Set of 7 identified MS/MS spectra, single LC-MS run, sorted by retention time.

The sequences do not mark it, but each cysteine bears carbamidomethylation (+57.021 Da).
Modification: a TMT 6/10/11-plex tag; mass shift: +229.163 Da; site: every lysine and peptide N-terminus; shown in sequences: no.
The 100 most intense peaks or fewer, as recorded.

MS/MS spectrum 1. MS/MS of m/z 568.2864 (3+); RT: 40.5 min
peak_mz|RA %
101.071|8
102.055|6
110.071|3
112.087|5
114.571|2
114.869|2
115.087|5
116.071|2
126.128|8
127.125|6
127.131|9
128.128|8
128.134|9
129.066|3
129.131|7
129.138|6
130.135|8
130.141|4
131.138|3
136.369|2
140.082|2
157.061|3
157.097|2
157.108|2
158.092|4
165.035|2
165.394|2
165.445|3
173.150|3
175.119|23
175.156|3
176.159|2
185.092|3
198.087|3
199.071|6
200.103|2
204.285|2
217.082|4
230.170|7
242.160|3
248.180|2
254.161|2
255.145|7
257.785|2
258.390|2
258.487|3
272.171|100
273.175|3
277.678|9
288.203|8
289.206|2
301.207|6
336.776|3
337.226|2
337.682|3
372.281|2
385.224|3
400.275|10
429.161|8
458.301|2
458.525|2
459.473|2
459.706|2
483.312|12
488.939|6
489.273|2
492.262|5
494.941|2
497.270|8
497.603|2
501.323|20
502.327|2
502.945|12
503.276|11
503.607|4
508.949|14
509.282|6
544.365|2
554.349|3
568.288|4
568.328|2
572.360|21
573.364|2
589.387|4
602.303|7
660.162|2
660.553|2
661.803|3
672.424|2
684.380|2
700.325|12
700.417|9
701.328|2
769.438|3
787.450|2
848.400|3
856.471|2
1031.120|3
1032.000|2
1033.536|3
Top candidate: AVTAQSSEPSEDPR
Conf.: 0.99
Formula: C67[13C]4H116N19[15N]O28
Explained intensity: 66%
Backbone bonds with an ion: 9 of 13
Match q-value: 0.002
Protein: Kinase (Itpkb, B2RXC2)
Labelled peaks:
272.171,y2
175.119,y1
572.360,b4
501.323,b3
483.312,b3-H2O
700.325,y6
400.275,b2
127.131,reporter ion
700.417,b5
128.134,reporter ion
130.135,reporter ion
101.071,Imm-Q
429.161,int. PSED
128.128,reporter ion
126.128,reporter ion
129.131,reporter ion
255.145,y2-NH3
230.170,intact tag
102.055,Imm-E
127.125,reporter ion
301.207,b1
199.071,int. SE-H2O
129.138,reporter ion
112.087,Imm-R-NH3
130.141,reporter ion
568.288,p+++
158.092,y1-NH3
217.082,int. SE
185.092,int. PS
131.138,reporter ion
769.438,b6-H2O
273.175,y2 isotope
554.349,b4-H2O
254.161,y2-H2O
372.281,a2
856.471,b7-H2O
502.327,b3 isotope
787.450,b6
157.108,y1-H2O
157.097,int. PS-CO
701.328,y6 isotope
573.364,b4 isotope
200.103,int. AQ
672.424,a5
544.365,a4

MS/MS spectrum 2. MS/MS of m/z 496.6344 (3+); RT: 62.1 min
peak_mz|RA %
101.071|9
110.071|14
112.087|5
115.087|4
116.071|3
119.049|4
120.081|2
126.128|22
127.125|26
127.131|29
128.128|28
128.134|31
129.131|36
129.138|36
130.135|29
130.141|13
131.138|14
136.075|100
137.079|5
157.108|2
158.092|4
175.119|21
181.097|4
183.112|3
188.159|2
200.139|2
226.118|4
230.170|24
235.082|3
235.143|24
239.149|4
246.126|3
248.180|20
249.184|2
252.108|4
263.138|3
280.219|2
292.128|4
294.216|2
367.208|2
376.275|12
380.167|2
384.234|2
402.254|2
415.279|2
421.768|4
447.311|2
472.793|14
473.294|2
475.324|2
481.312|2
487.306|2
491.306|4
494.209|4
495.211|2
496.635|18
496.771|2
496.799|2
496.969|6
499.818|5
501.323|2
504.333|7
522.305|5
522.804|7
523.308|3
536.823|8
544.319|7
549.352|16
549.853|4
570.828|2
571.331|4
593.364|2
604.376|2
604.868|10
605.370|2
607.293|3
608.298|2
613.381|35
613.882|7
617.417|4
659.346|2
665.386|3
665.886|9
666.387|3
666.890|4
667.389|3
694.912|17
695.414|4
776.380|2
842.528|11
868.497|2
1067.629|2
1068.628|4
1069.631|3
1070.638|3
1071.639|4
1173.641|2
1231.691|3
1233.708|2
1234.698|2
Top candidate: KLEDQLQR
Conf.: 0.90
Formula: C59[13C]8H116N16[15N]2O19
Explained intensity: 45%
Backbone bonds with an ion: 6 of 7
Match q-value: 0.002
Protein: Motile sperm domain-containing protein 2 (Mospd2, Q9CWP6)
Labelled peaks:
129.138,reporter ion
129.131,reporter ion
128.134,reporter ion
130.135,reporter ion
127.131,reporter ion
128.128,reporter ion
127.125,reporter ion
230.170,intact tag
126.128,reporter ion
175.119,y1
496.635,p+++
131.138,reporter ion
472.793,b4++
130.141,reporter ion
101.071,Imm-Q
536.823,b5++
544.319,y4
496.969,p+++ isotope
112.087,Imm-R-NH3
158.092,y1-NH3
473.294,b4++ isotope
659.346,y5
593.364,b6++
294.216,b1++
415.279,b3++
157.108,y1-H2O

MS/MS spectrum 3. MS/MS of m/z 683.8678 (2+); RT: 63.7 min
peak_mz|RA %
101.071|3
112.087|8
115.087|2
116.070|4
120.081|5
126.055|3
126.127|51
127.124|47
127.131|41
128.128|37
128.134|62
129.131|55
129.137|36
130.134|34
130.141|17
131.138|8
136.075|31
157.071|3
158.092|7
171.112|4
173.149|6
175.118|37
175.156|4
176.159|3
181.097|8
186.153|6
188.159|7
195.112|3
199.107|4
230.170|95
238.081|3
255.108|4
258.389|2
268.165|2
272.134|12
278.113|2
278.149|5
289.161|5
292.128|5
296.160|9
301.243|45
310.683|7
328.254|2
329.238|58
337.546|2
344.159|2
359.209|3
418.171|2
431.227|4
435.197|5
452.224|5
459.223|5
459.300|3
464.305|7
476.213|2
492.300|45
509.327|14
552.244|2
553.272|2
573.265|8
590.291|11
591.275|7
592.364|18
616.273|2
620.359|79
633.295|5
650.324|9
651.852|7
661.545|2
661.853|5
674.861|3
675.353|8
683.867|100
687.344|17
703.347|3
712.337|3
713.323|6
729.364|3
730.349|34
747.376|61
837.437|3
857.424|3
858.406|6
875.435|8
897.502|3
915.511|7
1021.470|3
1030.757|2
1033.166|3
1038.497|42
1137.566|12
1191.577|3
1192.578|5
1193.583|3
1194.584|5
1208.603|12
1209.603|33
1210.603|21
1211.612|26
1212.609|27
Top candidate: VYQPPTYNR
Conf.: 0.99
Formula: C60[13C]4H96N15[15N]O17
Explained intensity: 79%
Backbone bonds with an ion: 8 of 8
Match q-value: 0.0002
Protein: Angiopoietin-related protein 2 (Angptl2, Q9R045)
Labelled peaks:
683.867,p++
230.170,intact tag
620.359,b3
128.134,reporter ion
747.376,y6
329.238,b1
129.131,reporter ion
126.127,reporter ion
127.124,reporter ion
492.300,b2
301.243,a1
1038.497,y8
127.131,reporter ion
175.118,y1
128.128,reporter ion
129.137,reporter ion
730.349,y6-NH3
130.134,reporter ion
136.075,Imm-Y
592.364,a3
130.141,reporter ion
272.134,y2-NH3
650.324,y5
296.160,int. PPT
573.265,int. PPTYN
875.435,y7
112.087,Imm-R-NH3
131.138,reporter ion
181.097,int. PT-H2O
675.353,p-NH3++
915.511,b6
464.305,a2
158.092,y1-NH3
858.406,y7-NH3
292.128,int. YQ
435.197,y3-NH3
633.295,y5-NH3
278.149,int. PPT-H2O
289.161,y2
459.223,int. PPTY
452.224,y3
199.107,int. PT
171.112,int. PT-CO
195.112,int. PP
1021.470,y8-NH3
674.861,p-H2O++
857.424,y7-H2O
729.364,y6-H2O
101.071,Imm-Q
897.502,b6-H2O
278.113,int. YN
476.213,int. PTYN
553.272,y4

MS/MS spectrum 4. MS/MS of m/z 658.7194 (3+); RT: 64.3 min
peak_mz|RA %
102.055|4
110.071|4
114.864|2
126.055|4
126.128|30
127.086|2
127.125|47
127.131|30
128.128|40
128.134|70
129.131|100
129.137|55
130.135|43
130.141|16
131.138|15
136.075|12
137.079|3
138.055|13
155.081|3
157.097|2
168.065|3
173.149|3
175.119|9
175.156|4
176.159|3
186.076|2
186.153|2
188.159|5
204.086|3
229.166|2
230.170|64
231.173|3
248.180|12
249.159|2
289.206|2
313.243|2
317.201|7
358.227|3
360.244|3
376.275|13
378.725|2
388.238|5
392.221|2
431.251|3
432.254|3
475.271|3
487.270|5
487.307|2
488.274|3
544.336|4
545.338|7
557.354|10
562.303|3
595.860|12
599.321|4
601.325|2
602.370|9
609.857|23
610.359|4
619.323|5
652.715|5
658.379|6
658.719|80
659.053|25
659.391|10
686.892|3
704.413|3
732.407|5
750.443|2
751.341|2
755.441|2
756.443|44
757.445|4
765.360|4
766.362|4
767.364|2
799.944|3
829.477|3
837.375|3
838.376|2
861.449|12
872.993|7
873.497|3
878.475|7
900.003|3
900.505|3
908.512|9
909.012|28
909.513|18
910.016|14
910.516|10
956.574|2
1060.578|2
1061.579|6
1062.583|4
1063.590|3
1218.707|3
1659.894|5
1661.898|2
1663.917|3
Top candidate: SASSGLEKPGPEK
Conf.: 0.99
Formula: C78[13C]12H151N18[15N]3O27
Explained intensity: 73%
Backbone bonds with an ion: 10 of 12
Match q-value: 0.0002
Protein: Vascular endothelial growth factor A, long form (Vegfa, Q00731)
Labelled peaks:
129.131,reporter ion
658.719,p+++
128.134,reporter ion
230.170,intact tag
129.137,reporter ion
127.125,reporter ion
756.443,y5
130.135,reporter ion
128.128,reporter ion
126.128,reporter ion
127.131,reporter ion
659.053,p+++ isotope
609.857,b8++
130.141,reporter ion
131.138,reporter ion
376.275,y1
861.449,b7
557.354,y6++
659.391,p+++ 2nd isotope
602.370,y3
317.201,b1
732.407,b6
652.715,p-H2O+++
619.323,b5
388.238,b2
757.445,y5 isotope
102.055,Imm-E
610.359,b8++ isotope
475.271,b3
686.892,b10++
829.477,y12++
231.173,intact tag isotope
1218.707,b8
562.303,b4
704.413,a6
799.944,b12++
360.244,a2
289.206,a1
378.725,y5++
487.307,y2-H2O
750.443,y10++

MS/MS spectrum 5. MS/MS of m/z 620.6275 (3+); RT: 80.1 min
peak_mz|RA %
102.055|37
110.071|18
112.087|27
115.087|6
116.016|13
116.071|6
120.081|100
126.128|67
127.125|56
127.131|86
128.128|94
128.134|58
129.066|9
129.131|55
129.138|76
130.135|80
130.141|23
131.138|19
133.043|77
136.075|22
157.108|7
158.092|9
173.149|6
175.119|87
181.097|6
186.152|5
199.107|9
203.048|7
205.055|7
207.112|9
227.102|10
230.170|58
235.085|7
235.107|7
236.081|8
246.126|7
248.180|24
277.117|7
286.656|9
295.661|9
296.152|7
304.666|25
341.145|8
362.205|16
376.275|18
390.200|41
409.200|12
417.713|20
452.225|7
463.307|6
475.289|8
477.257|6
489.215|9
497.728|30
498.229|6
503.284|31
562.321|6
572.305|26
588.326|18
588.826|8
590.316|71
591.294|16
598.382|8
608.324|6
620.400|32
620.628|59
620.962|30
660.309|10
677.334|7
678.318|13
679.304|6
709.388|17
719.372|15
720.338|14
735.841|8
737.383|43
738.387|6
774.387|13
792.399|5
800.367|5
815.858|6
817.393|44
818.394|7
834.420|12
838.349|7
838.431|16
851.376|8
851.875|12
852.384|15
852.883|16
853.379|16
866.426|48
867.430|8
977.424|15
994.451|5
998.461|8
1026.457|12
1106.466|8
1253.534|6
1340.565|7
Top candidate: CLSFECPENYRR
Conf.: 0.99
Formula: C76[13C]4H123N22[15N]O24S2
Explained intensity: 83%
Backbone bonds with an ion: 8 of 11
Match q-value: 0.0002
Protein: Fibulin-1 (Fbln1, Q08879)
Labelled peaks:
120.081,Imm-F
128.128,reporter ion
175.119,y1
127.131,reporter ion
130.135,reporter ion
133.043,Imm-C(cam)
129.138,reporter ion
590.316,b3
126.128,reporter ion
620.628,p+++
230.170,intact tag
128.134,reporter ion
127.125,reporter ion
129.131,reporter ion
866.426,b5
817.393,y6-NH3
737.383,b4
390.200,b1
102.055,Imm-E
503.284,b2
620.962,p+++ isotope
497.728,y7++
112.087,Imm-R-NH3
572.305,b3-H2O
304.666,y4++
130.141,reporter ion
136.075,Imm-Y
417.713,y6++
131.138,reporter ion
709.388,a4
838.431,a5
591.294,y4-NH3
362.205,a1
719.372,b4-H2O
977.424,y7-NH3
720.338,y5-NH3
409.200,y6-NH3++
834.420,y6
1026.457,b6
660.309,int. PENYR
227.102,int. PE
199.107,int. PE-CO
158.092,y1-NH3
489.215,y7-NH3++
207.112,int. SF-CO
341.145,int. PEN
998.461,a6
735.841,y11++
867.430,b5 isotope
475.289,a2
1106.466,y8-NH3
157.108,y1-H2O
277.117,int. FE
296.152,y4-NH3++
818.394,y6-NH3 isotope
1340.565,y10-NH3
235.107,int. SF
608.324,y4
477.257,y3-NH3
679.304,y10++
498.229,y7++ isotope
562.321,a3
738.387,b4 isotope
1253.534,y9-NH3
994.451,y7

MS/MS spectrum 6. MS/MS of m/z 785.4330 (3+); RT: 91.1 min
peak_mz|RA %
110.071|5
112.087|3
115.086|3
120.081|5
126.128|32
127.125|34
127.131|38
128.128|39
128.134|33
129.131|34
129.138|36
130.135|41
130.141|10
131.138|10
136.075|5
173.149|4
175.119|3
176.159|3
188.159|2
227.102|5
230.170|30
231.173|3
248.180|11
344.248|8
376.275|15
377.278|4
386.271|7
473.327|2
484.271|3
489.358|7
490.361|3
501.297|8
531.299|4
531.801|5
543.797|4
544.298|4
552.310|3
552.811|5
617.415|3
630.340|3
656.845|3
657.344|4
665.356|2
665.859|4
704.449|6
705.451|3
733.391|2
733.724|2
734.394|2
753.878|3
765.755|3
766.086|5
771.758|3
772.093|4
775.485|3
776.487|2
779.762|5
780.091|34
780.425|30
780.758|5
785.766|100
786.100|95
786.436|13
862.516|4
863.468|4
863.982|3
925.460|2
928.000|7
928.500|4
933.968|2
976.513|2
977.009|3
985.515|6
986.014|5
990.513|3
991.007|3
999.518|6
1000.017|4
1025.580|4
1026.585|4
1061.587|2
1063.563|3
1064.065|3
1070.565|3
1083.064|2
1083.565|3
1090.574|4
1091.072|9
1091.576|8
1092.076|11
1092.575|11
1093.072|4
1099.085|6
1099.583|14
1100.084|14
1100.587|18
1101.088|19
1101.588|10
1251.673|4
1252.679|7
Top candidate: RDELGFRPEYSASQLK
Conf.: 0.99
Formula: C99[13C]8H170N26[15N]2O31
Explained intensity: 45%
Backbone bonds with an ion: 11 of 15
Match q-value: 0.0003
Protein: Poly [ADP-ribose] polymerase 1 (Parp1, P11103)
Labelled peaks:
130.135,reporter ion
128.128,reporter ion
127.131,reporter ion
129.138,reporter ion
129.131,reporter ion
127.125,reporter ion
128.134,reporter ion
126.128,reporter ion
230.170,intact tag
376.275,y1
131.138,reporter ion
130.141,reporter ion
501.297,b2
489.358,y2
386.271,b1
1252.679,y9 isotope
704.449,y4
779.762,p-NH3+++
120.081,Imm-F
136.075,Imm-Y
1251.673,y9
1026.585,y7 isotope
862.516,y6
657.344,b9-NH3++ isotope
544.298,b7-NH3++ isotope
543.797,b7-NH3++
1025.580,y7
377.278,y1 isotope
630.340,b3
656.845,b9-NH3++
705.451,y4 isotope
552.310,b7++
775.485,y5
490.361,y2 isotope
484.271,b2-NH3
617.415,y3
112.087,Imm-R-NH3
231.173,intact tag isotope
665.356,b9++
776.487,y5 isotope

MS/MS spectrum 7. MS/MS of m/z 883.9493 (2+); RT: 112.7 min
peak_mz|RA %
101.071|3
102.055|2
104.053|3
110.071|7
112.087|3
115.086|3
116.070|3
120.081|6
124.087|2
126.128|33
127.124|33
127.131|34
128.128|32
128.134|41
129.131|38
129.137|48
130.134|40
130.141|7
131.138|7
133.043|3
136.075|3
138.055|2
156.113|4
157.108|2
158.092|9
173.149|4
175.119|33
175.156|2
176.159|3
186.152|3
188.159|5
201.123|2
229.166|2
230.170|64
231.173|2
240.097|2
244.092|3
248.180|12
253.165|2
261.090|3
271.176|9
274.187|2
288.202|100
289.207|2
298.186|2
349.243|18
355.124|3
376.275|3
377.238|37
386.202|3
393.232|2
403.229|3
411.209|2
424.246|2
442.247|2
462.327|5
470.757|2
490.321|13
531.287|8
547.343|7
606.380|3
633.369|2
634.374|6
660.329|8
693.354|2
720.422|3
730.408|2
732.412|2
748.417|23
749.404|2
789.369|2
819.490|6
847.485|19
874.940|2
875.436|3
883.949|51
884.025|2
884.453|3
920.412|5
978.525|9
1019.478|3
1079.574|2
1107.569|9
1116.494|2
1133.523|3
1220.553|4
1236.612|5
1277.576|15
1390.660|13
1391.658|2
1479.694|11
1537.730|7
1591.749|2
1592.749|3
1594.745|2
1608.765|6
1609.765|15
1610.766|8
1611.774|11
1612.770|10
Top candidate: FLGSNVMEEQDLR
Conf.: 0.99
Formula: C73[13C]4H124N19[15N]O25S
Explained intensity: 84%
Backbone bonds with an ion: 12 of 12
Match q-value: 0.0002
Labelled peaks:
288.202,y2
230.170,intact tag
883.949,p++
129.137,reporter ion
128.134,reporter ion
130.134,reporter ion
129.131,reporter ion
377.238,b1
127.131,reporter ion
127.124,reporter ion
126.128,reporter ion
175.119,y1
128.128,reporter ion
748.417,b5
847.485,b6
349.243,a1
1277.576,y11
490.321,b2
1390.660,y12
1479.694,b11
271.176,y2-NH3
978.525,b7
1107.569,b8
158.092,y1-NH3
660.329,y5
531.287,y4
547.343,b3
130.141,reporter ion
131.138,reporter ion
634.374,b4
819.490,a6
120.081,Imm-F
920.412,y7
462.327,a2
1236.612,b9
1220.553,y10
403.229,y3
104.053,Imm-M
112.087,Imm-R-NH3
244.092,int. QD
875.436,p-NH3++
720.422,a5
606.380,a4
261.090,int. ME
386.202,y3-NH3
884.453,p++ isotope
1133.523,y9
1019.478,y8
101.071,Imm-Q
102.055,Imm-E
874.940,p-H2O++
1079.574,a8
730.408,b5-H2O
789.369,y6
1391.658,y12 isotope
157.108,y1-H2O
1116.494,y9-NH3
231.173,intact tag isotope
289.207,y2 isotope

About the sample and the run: The sample was taken from Mus musculus. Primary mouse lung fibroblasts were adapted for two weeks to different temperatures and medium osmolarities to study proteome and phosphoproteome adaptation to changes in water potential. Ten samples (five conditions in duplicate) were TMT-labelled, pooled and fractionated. Lysis in urea, Lys-C/trypsin digestion, TMT10plex labelling, pooled, basic pH reverse-phase fractionation into 18 fractions, nanoLC-MS/MS on Q Exactive Plus, data-dependent acquisition. Sample conditions: material: primary lung fibroblasts; tmt channels: control, hypoosmotic, hyperosmotic, low temperature, high temperature (duplicates) mixed in one run. Proteins were cut into peptides with trypsin. Precursor fragmentation: HCD.